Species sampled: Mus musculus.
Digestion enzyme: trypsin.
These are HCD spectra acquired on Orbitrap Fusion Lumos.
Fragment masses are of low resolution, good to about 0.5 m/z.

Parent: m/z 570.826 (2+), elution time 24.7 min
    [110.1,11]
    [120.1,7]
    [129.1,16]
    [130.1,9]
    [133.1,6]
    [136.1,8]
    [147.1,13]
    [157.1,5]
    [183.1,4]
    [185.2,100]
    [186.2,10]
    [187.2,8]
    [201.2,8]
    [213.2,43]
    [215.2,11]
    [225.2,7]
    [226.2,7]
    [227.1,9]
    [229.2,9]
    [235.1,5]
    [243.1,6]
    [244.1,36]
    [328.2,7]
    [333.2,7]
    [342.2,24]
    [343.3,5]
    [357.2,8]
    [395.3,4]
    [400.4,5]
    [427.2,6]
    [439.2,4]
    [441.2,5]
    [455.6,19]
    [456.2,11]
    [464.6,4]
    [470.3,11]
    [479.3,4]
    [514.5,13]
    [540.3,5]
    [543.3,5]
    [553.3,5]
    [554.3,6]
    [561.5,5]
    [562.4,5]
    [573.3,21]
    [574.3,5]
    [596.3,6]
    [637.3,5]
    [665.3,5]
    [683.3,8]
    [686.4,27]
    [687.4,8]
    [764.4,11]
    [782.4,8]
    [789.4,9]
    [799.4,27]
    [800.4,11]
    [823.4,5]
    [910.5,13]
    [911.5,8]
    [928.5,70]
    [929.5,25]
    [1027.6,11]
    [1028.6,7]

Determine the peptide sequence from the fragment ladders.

With m/z 570.826 and charge 2+, the precursor has a neutral mass of 1139.637 Da.

y ions in order from the C-terminus, measured from water plus a proton (19.018):
y1 147.1: +128.1 = K/Q
y 333.2: +186.1 = a gap consistent with W, or A + D, or E + G, or S + V
y 470.3: +137.1 = H
y 573.3: +103.0 = C
y 686.4: +113.1 = L/I
y 799.4: +113.0 = L/I
y 928.5: +129.1 = E
y 1027.6: +99.1 = V
Mass difference, last y ion to MH+: 113.0 = L/I

b fragments, read from the N-terminus, starting with one proton (1.007):
b2 213.2: +212.2 = a gap consistent with D + P, or L/I + V
b3 342.2: +129.0 = E

Together the steps give LVELLCH<gap 186.1>(K/Q), with each open stretch written as its mass. Mass does not tell L from I, so L stands for either.

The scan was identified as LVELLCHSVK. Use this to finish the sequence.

Gap 186.1 -> SV (186.100)
Calculated mass 1139.637 Da; observed 1139.637 Da.

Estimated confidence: very strong
Fragment assignments: 110.1 [imm. H]; 129.1 [y1-H2O]; 147.1 [y1]; 185.2 [a2]; 213.2 [b2]; 229.2 [y2-NH3]; 333.2 [y3]; 342.2 [b3]; 400.4 [y7++]; 427.2 [a4]; 470.3 [y4]; 514.5 [y9++]; 573.3 [y5]; 574.3 [y5 13C]; 686.4 [y6]; 687.4 [y6 13C]; 782.4 [y7-NH3]; 799.4 [y7]; 800.4 [y7 13C]; 910.5 [y8-H2O]; 928.5 [y8]; 929.5 [y8 13C]; 1027.6 [y9]; 1028.6 [y9 13C]